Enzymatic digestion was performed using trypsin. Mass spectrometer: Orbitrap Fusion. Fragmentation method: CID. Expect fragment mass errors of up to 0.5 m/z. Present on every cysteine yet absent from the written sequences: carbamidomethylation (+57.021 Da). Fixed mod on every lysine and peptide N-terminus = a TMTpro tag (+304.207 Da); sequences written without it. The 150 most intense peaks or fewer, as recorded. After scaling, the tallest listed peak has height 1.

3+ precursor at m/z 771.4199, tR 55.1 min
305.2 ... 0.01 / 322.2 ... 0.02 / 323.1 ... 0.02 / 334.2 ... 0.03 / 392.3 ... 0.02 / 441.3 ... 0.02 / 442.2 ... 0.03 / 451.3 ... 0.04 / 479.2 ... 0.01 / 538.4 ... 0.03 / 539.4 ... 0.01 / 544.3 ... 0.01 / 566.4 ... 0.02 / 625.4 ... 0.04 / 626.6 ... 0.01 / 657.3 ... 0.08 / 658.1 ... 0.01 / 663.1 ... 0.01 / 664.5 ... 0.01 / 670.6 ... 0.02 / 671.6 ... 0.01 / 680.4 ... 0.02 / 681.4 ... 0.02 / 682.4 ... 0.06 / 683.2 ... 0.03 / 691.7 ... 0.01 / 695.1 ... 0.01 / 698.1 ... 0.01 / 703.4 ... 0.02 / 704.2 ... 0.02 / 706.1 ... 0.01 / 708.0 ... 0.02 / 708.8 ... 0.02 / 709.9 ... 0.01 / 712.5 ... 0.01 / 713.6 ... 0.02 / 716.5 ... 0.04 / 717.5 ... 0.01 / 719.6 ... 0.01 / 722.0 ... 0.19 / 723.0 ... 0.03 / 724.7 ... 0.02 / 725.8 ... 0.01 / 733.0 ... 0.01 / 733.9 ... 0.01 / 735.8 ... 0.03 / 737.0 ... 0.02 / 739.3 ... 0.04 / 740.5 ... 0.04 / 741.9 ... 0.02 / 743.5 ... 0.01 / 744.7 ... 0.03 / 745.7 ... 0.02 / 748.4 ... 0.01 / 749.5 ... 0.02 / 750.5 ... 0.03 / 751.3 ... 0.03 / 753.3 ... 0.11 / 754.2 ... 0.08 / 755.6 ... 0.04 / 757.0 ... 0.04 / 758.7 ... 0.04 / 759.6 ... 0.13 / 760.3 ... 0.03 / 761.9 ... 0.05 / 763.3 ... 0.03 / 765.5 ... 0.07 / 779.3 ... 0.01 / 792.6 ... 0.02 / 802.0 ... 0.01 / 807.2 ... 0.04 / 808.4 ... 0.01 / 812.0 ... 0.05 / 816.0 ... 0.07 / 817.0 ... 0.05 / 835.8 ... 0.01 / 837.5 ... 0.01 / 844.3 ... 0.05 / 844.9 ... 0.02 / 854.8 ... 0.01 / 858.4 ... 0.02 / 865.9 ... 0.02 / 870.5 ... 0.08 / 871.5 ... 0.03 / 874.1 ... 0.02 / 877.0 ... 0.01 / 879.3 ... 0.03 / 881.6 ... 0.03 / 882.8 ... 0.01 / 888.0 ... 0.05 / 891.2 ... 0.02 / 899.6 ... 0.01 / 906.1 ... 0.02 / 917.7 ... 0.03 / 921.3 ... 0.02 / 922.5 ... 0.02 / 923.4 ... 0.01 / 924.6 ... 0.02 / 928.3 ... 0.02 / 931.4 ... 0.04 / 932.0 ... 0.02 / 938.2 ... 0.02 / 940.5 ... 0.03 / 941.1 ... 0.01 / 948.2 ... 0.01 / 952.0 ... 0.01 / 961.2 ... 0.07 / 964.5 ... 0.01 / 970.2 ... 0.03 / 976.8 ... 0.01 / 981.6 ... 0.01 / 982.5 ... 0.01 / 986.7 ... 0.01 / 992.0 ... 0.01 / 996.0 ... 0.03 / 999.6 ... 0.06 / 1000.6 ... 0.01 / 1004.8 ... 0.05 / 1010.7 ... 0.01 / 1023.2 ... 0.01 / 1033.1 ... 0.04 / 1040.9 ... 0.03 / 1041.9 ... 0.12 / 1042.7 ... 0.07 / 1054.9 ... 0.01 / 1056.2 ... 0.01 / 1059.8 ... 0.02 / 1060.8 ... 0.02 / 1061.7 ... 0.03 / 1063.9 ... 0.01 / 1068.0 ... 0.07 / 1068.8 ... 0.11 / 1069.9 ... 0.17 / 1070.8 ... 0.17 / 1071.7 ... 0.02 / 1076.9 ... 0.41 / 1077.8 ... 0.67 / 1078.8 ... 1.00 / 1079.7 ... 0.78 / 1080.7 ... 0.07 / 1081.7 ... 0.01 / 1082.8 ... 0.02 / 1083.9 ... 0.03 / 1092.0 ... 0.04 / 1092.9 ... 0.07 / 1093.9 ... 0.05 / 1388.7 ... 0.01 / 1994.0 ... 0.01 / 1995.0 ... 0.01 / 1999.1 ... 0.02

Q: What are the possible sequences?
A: SSSNSNKETSGSSK
P(correct): 99%
Competing matches: nothing close

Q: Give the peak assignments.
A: 392.3 b(1), 625.4 y(3), 657.3 b(7)++, 680.4 b(4), 682.4 y(4), 683.2 y(4) M+1, 716.5 y(8)++, 722.0 b(8)++, 749.5 b(5)-H2O, 816.0 b(10)++, 870.5 y(6), 871.5 y(6) M+1, 874.1 y(11)++, 881.6 b(6), 882.8 b(6) M+1, 888.0 b(12)++, 917.7 y(12)++, 961.2 y(13)++, 999.6 y(7), 1000.6 y(7) M+1

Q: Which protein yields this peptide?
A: AF4/FMR2 family member 4 (AFF4, Q9UHB7), residues 843 to 856.

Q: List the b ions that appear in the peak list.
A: b1, b4, b6, b7, b8, b10 and b12.

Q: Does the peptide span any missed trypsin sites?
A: 1 missed, following K7.

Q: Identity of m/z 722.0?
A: At m/z 722.0 the ion is b(8)++, which denotes the first 8 residues (SSSNSNKE), charge 2+.